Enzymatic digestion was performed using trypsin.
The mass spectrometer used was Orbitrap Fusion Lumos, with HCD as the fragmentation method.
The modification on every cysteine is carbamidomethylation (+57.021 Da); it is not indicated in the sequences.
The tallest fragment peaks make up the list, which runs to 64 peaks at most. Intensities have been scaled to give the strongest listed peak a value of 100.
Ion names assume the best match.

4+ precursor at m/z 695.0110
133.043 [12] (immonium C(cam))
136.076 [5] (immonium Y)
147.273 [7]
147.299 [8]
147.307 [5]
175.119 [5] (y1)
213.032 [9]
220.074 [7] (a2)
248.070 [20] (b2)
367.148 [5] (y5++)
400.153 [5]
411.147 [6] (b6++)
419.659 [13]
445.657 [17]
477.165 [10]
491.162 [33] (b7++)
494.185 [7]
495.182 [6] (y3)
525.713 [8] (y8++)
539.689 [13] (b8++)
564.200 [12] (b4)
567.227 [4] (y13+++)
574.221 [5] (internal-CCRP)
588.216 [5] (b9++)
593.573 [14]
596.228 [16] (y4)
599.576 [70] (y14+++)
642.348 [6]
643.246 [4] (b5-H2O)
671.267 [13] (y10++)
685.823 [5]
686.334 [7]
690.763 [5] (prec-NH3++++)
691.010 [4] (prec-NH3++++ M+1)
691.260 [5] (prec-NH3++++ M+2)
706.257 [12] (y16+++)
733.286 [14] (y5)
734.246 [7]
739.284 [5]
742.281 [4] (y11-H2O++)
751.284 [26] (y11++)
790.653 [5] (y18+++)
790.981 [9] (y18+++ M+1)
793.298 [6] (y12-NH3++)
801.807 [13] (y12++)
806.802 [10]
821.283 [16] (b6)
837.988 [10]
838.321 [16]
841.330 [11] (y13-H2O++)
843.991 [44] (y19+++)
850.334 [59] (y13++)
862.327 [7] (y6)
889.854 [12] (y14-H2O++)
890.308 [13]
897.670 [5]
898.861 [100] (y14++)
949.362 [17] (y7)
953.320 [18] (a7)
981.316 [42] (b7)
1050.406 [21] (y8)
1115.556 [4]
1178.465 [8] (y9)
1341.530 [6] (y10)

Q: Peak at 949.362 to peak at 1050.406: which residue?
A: A gap of 101.044 fits threonine (T), residue mass 101.048.

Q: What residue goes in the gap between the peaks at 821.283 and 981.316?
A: The gap equals 160.033 and corresponds to cysteine (C) with carbamidomethylation, which has a residue mass of 160.031.

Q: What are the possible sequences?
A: SCCRPCCPPTCYQTSEHTCCR
Certainty: very strong, 99%